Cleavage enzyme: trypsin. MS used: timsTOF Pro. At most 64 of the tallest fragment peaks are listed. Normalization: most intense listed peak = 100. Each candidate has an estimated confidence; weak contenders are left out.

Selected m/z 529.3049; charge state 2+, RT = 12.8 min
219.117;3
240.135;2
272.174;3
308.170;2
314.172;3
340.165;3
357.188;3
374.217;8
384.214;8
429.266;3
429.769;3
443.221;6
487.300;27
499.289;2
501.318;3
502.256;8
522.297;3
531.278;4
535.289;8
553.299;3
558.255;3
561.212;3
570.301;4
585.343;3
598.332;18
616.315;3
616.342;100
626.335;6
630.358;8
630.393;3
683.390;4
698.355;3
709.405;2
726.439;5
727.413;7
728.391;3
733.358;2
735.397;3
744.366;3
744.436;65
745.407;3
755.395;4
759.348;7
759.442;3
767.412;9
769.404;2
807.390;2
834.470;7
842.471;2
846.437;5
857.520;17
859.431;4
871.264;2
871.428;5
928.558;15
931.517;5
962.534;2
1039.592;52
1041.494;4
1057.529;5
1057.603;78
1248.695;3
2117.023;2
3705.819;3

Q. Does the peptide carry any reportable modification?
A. None.

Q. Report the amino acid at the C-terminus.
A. Arginine (R)

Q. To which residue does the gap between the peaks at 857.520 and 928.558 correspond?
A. The residue matching the gap of 71.038 is alanine (A), residue mass 71.037.

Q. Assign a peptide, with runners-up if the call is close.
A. EALKEIQAR, probability 99%

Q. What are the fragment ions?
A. 616.342 y_5, 1057.603 prec, 744.436 y_6, 487.300 y_4, 598.332 y_5-18, 857.520 y_7, 928.558 y_8, 374.217 y_3, 727.413 y_6-17, 553.299 b_5-18, 314.172 b_3, 357.188 y_3-17, 429.266 y_7(2+), 499.289 int(KEIQ)

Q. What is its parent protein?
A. NLE domain-containing protein (XAT740_LOCUS30436, A0A815FX86, Adineta ricciae), residues 51 to 59; number of other genes with the same peptide: 10.

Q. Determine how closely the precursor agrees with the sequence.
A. Calc. m/z 529.3037, error +2.4 ppm.

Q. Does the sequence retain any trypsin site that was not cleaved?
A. 1 skipped, after K4.